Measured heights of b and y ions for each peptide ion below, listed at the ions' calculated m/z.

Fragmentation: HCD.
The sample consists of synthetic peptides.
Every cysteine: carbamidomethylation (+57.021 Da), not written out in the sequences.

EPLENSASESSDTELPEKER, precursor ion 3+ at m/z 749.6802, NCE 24
175.119 2.0% y1
227.103 2.0% b2
304.162 1.0% y2
329.680 7.0% y5(2+)
340.187 2.0% b3
386.222 5.0% y6(2+)
432.257 2.0% y3
469.229 2.0% b4
501.267 4.0% y8(2+)
558.780 2.0% y9(2+)
602.296 4.0% y10(2+)
645.812 17.0% y11(2+)
658.352 20.0% y5
710.334 16.0% y12(2+)
741.341 1.0% b7
753.850 71.0% y13(2+)
771.436 6.0% y6
789.368 50.0% y14(2+)
832.884 80.0% y15(2+)
889.906 100.0% y16(2+)
900.479 2.0% y7
954.427 30.0% y17(2+)
957.416 1.0% b9
1001.526 4.0% y8
1010.969 15.0% y18(2+)
1116.553 1.0% y9
1203.585 2.0% y10
1290.617 2.0% y11

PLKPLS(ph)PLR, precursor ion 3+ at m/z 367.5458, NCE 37
175.119 100.0% y1
193.132 22.0% y3(2+)
211.144 84.0% b2
288.203 34.0% y2
339.239 9.0% b3
381.699 13.0% y6(2+)
385.256 100.0% y3
762.391 6.0% y6

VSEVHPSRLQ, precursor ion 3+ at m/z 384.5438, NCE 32
147.076 3.0% y1
260.160 1.0% y2
300.677 4.0% y5(2+)
316.150 1.0% b3
369.206 12.0% y6(2+)
418.741 1.0% y7(2+)
503.294 6.0% y4
526.778 7.0% y9(2+)
600.346 100.0% y5
737.405 15.0% y6
836.474 4.0% y7